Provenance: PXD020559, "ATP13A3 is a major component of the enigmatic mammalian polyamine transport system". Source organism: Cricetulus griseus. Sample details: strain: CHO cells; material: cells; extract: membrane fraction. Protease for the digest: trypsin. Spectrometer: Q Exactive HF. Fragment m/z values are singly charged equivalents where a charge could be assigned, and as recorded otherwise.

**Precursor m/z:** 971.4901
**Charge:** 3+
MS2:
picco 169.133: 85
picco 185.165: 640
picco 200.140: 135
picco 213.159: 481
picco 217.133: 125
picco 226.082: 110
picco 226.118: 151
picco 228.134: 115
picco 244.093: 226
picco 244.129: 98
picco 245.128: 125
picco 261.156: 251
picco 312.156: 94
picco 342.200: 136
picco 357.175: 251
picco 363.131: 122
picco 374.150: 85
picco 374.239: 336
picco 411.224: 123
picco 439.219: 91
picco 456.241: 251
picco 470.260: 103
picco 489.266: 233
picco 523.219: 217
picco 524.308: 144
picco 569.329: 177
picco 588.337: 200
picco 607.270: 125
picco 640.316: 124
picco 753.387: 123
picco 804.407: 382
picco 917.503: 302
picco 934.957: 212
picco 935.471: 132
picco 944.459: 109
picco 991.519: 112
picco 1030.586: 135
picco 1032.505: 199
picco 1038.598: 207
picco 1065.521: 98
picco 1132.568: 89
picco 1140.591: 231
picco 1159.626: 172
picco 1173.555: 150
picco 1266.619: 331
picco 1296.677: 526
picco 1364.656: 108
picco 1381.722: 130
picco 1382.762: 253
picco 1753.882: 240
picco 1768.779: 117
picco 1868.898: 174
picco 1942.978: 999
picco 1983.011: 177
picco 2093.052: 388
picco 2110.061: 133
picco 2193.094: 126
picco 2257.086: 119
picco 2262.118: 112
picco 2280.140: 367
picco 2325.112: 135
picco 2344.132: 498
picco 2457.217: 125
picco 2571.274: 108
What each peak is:
261.156	y2
374.239	y3
489.266	y4
588.337	y5
804.407	y7
917.503	y8
1030.586	y9
1159.626	y10
1296.677	y11
1753.882	y15
1868.898	y16
934.957	y16^2
991.519	y17^2
2110.061	y18
2257.086	y19
2344.132	y20
2457.217	y21
2571.274	y22
213.159	b2
342.200	b3
456.241	b4
569.329	b5
2325.112	b20
244.129	y2-NH3
2093.052	y18-NH3
2193.094	y19-CH4SO
2280.140	y20-CH4SO
439.219	b4-NH3
185.165	a2
200.140	internal NI-CO
226.082	internal EN-H2O
228.134	internal NI
244.093	internal EN
357.175	internal LEN
363.131	internal SM[+15.9949]Q
470.260	internal LENI
Call: VLENISM[+15.9949]QIDENTLHEILSEVDLNK (99%)
Modified residues: oxidation on M7
Elemental formula: C124H206N32O46S
Calculated monoisotopic mass: 2911.4485 Da
From protein: Glycerol-3-phosphate dehydrogenase (Gpd2, G3HT22)
Residues: 651-675
Protein's organism: Cricetulus griseus
Observed mass: 2911.448 Da
Stretches of unproven order: V1-L2, E11-L14, S19-E20, N24-K25